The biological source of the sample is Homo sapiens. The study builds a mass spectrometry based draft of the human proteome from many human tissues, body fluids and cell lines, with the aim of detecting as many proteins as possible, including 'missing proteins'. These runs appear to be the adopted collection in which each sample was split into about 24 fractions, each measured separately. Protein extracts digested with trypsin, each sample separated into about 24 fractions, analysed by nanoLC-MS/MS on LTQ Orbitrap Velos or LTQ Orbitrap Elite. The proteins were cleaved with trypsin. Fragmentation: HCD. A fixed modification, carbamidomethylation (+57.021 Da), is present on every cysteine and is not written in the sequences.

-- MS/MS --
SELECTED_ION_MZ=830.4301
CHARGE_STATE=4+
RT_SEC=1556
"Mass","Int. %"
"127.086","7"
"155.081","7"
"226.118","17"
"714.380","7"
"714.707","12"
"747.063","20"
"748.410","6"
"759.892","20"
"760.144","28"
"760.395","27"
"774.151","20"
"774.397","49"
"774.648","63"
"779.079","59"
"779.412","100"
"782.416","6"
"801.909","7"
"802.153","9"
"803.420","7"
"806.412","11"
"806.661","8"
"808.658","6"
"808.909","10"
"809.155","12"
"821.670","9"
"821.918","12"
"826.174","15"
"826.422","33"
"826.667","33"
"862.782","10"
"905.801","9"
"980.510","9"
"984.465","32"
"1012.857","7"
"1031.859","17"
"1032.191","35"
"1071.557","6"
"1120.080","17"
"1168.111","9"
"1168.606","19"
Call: PQGPPQQGGHPPPPQGRPQGPPQQGGHPRPPR (confidence 0.60)
Observed mass: 3317.691 Da
Peak identities:
y15++	803.42
y20+++	714.38
y22++	1168.11
y22+++	779.08
y25+++	862.78
y28+++	980.51
y29+++	1012.86
y29++++	759.89
y30+++	1031.86
y30++++	774.15
b2	226.12
b10	984.47
prec-NH3++++	826.17
y29++++ isotope	760.14
y29++++ 2nd isotope	760.40
y30++++ isotope	774.40
y30++++ 2nd isotope	774.65
y22+++ isotope	779.41
prec-NH3++++ isotope	826.42
prec-NH3++++ 2nd isotope	826.67
y30+++ isotope	1032.19
y22++ isotope	1168.61